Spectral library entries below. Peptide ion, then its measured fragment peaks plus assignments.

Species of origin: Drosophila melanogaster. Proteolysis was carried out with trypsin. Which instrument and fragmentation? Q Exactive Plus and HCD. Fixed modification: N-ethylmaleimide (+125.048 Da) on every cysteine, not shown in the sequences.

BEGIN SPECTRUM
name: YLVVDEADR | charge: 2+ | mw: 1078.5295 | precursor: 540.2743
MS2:
84.045   267 "imm. E-H2O"
84.082   164
86.097   1000 "imm. L/I"
90.095   143
101.072   190
102.056   126 "imm. E"
104.053   50
110.072   255
114.092   53
120.081   261
127.087   44
129.066   51
129.103   308
130.087   59
136.076   863 "imm. Y"
137.104   65
137.117   215
143.118   47
147.113   129
155.127   122
157.134   47
159.092   57
169.098   61
171.113   37
171.149   109 "int. VV-CO"
173.129   106
175.087   57
175.119   194 "y1"
185.128   107
185.165   57 "int. LV-CO"
187.108   37
187.144   57
197.129   37
199.144   62 "int. VV"
199.181   38
201.124   99
213.160   43 "int. LV"
215.139   66
219.150   47
229.119   49
243.134   44
244.166   39
249.160   989 "a2"
252.180   41
266.160   39
272.176   66
277.155   739 "b2"
283.175   52
341.711   49
349.233   40
361.183   55 "y3"
376.224   113 "b3"
397.255   37
398.252   43
482.310   38
490.226   107 "y4"
565.346   47
605.254   274 "y5"
643.648   39
668.385   37
704.322   455 "y6"
778.391   50
803.390   689 "y7"
916.474   66 "y8"
END SPECTRUM
Confidence: very strong

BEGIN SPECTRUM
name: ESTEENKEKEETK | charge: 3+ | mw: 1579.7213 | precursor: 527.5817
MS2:
126.055   34
129.103   130 "y1-H2O"
130.087   38 "y1-NH3"
137.117   13
147.113   76 "y1"
171.077   85
181.061   17
189.087   53 "a2"
199.072   63 "b2-H2O"
203.103   18 "int. TE-CO"
217.082   27 "b2"
226.118   13
230.150   19 "y2-H2O"
231.098   36 "int. TE"
237.136   17
248.161   170 "y2"
264.099   12
282.109   25
300.119   26 "b3-H2O"
313.196   11
317.675   16 "y5^2"
360.140   11 "int. TEE"
377.203   12 "y3"
393.141   40
411.152   22
429.163   17 "b4-H2O"
437.880   16
443.885   12
446.245   12 "y7^2"
449.554   46
455.557   75 "y11^3"
466.886   17
478.898   17
484.567   29 "y12^3"
503.264   66 "y8^2"
503.567   29
504.232   13
506.249   43 "y4"
509.572   81
515.575   94
520.906   42
521.538   18
521.578   1000 "prec-H2O^3"
550.272   21
558.206   13 "b5-H2O"
558.782   55 "y9-H2O^2"
559.284   59 "y9-H2O^2 iso1"
567.786   106 "y9^2"
602.771   13 "b10^2"
614.297   21
614.793   30
623.304   81 "y10-H2O^2"
632.308   111 "y10^2"
634.341   17 "y5"
658.286   80 "b11-H2O^2"
673.826   22 "y11-H2O^2"
682.831   229 "y11^2"
687.822   12
717.818   24 "b12^2"
726.348   88 "y12^2"
763.390   33 "y6"
816.438   14
859.416   11
929.386   30 "b8-H2O"
END SPECTRUM
Confidence: very strong

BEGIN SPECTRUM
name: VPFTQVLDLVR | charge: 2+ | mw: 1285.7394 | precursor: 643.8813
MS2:
90.095   35
97.240   36
101.071   56 "imm. Q"
102.056   63
110.072   111
120.081   681 "imm. F"
129.103   61
136.076   104
137.117   44
146.060   60
157.134   48
169.134   258 "a2"
174.055   107
175.087   56
175.119   153 "y1"
183.150   55
185.128   123
187.144   36
191.118   52
197.129   337 "b2"
202.083   47
203.066   54
215.139   88
217.134   221 "int. PF-CO"
240.098   41
243.134   88
245.129   203 "int. PF"
258.109   43
274.188   45 "y2"
306.108   39
328.167   38 "int. PFT-H2O"
344.197   85 "b3"
346.177   100 "int. PFT"
353.182   36
378.258   49
387.272   160 "y3"
393.141   34
445.245   57 "b4"
460.253   70
474.236   49 "int. PFTQ"
500.236   35
502.299   127 "y4"
536.812   46 "y9-H2O^2"
573.303   113 "b5"
585.338   291 "y10-H2O^2"
594.343   1000 "y10^2"
615.383   264 "y5"
634.872   101 "prec-H2O^2"
672.372   38 "b6"
684.357   45
709.360   67
714.451   243 "y6"
722.892   41
741.373   35
797.918   66
825.487   37 "y7-NH3"
838.777   41
839.113   44
842.510   227 "y7"
919.498   246
943.558   522 "y8"
1032.582   64
1090.626   416 "y9"
1187.678   70 "y10"
END SPECTRUM
Confidence: very strong

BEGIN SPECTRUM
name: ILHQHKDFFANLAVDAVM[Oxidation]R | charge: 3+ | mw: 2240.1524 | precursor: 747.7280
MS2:
155.127   66
175.119   61 "y1"
199.181   107 "a2"
200.139   61 "int. NL-CO"
228.134   69 "int. NL"
266.125   58 "int. HQ"
364.234   200 "b3"
428.262   92 "y4-CH4SO"
492.259   209 "y4"
492.294   72 "b4"
506.243   70
543.290   156 "y5-CH4SO"
569.813   70
583.810   164 "b9^2"
605.331   74
607.287   432 "y5"
611.292   72
617.843   152
619.328   313 "b10^2"
629.353   73 "b5"
633.831   84
642.357   282 "y6-CH4SO"
653.838   119
655.326   80
667.836   299 "b11-NH3^2"
672.336   98 "y17^3"
676.349   342 "b11^2"
681.834   64
706.356   707 "y6"
710.382   95
711.868   73
713.395   449 "y7-CH4SO"
718.898   133
719.395   140
724.379   219 "b12-NH3^2"
726.392   82 "prec-CH4SO^3"
732.891   422 "b12^2"
738.392   70
742.052   67 "prec-NH3^3"
742.374   64
743.044   287
759.897   153 "b13-NH3^2"
768.410   293 "b13^2"
777.393   1000 "y7"
807.367   66
817.946   84 "b14^2"
826.479   103 "y8-CH4SO"
840.399   81
875.448   96
890.477   212 "y8"
928.422   65
940.527   114 "y9-CH4SO"
970.439   60
976.510   81
1002.002   132
1004.520   199 "y9"
1011.568   57
1041.511   86
1045.517   160
1075.557   118 "y10"
1091.537   88
1154.593   63
1237.649   77 "b10"
1269.621   61
END SPECTRUM
Confidence: very strong

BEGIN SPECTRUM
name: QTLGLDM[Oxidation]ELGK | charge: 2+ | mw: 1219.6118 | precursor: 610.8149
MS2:
86.097   621 "imm. L/I"
97.603   31
101.071   89 "a1"
120.081   51
129.102   114 "y1-H2O"
130.087   29 "y1-NH3"
136.076   31
137.117   66
140.071   68
143.118   69 "int. LG-CO"
147.113   89 "y1"
171.113   64 "int. LG"
184.108   79
185.092   164
186.124   56 "y2-H2O"
187.144   31
194.093   35
195.077   27
202.119   132 "a2"
204.134   354 "y2"
212.103   208 "b2-H2O"
213.087   77 "b2-NH3"
219.149   49
230.114   239 "b2"
247.145   31
251.103   28
280.166   91
307.176   47
308.161   88
317.218   110 "y3"
325.187   82 "b3-H2O"
326.172   105 "b3-NH3"
343.197   38 "b3"
355.070   87
365.182   35
382.208   38 "b4-H2O"
383.193   315 "b4-NH3"
392.113   40 "int. DM[Oxidation]E"
411.208   41 "y7^2"
439.719   31 "y8^2"
446.261   48 "y4"
468.282   36
496.259   105 "y9^2"
529.298   28 "y5-CH4SO"
560.803   31
562.218   32
569.809   344
592.803   109
593.299   209 "y5"
601.808   1000 "prec-H2O^2"
644.326   111 "y6-CH4SO"
675.302   36
708.324   521 "y6"
757.412   30 "y7-CH4SO"
814.431   163 "y8-CH4SO"
821.408   122 "y7"
848.490   33
878.429   552 "y8"
886.398   33 "b8-H2O"
927.516   95 "y9-CH4SO"
977.515   43
991.513   314 "y9"
999.480   41 "b9-H2O"
1092.560   45 "y10"
END SPECTRUM
Confidence: very strong